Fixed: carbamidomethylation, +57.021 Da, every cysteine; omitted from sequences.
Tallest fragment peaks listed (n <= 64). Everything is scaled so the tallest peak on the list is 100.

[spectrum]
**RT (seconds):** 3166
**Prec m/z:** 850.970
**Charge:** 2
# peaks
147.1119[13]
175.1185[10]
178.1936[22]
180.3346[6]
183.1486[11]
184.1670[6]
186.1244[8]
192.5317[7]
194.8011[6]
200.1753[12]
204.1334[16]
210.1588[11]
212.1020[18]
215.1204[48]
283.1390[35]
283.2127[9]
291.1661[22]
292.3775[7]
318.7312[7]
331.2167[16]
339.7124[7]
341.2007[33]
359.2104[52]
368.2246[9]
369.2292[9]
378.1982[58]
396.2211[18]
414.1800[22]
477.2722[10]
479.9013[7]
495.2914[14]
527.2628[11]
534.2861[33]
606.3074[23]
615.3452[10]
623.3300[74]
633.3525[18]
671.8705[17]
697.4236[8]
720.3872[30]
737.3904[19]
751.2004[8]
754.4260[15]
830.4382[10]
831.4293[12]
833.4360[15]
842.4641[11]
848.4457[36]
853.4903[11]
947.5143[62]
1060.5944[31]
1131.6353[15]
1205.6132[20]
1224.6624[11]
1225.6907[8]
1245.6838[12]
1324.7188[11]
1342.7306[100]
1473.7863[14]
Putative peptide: KVMPNAIVQSVGVSSGK 99%
Formula: C73H129N21O23S
Calculated monoisotopic mass: 1699.9291 Da
Backbone bonds with an ion: 15 of 16
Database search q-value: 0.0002
Protein match: Apoptosis-inducing factor 1, mitochondrial (AIFM1, O95831)
Protein positions: 362-378
Marked peaks: y(1) at 147.1119; y(2)-H2O at 186.1244; a(2) at 200.1753; y(2) at 204.1334; b(2)-H2O at 210.1588; int(PN) at 212.1020; int(PNA) at 283.1390; y(3) at 291.1661; a(3) at 331.2167; b(3)-H2O at 341.2007; b(3) at 359.2104; y(4) at 378.1982; int(PNAI) at 396.2211; int(MPNA) at 414.1800; y(5) at 477.2722; int(PNAIV) at 495.2914; y(6) at 534.2861; y(7)-H2O at 615.3452; b(6)-H2O at 623.3300; y(7) at 633.3525; y(14)(2+) at 671.8705; y(8) at 720.3872; y(15)(2+) at 737.3904; b(7) at 754.4260; y(9)-H2O at 830.4382; y(9)-NH3 at 831.4293; prec-NH3(2+) at 842.4641; y(9) at 848.4457; b(8) at 853.4903; y(10) at 947.5143; y(11) at 1060.5944; y(12) at 1131.6353; b(12) at 1224.6624; y(13) at 1245.6838; y(14)-H2O at 1324.7188; y(14) at 1342.7306; y(15) at 1473.7863

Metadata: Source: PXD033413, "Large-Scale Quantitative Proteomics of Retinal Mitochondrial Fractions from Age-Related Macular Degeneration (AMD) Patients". Sampled organism(s): Homo sapiens. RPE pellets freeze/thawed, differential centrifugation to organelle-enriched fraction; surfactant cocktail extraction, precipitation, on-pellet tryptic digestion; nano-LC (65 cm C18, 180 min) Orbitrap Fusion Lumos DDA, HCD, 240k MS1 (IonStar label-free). Digestion protease: trypsin. Which instrument? Orbitrap Fusion Lumos.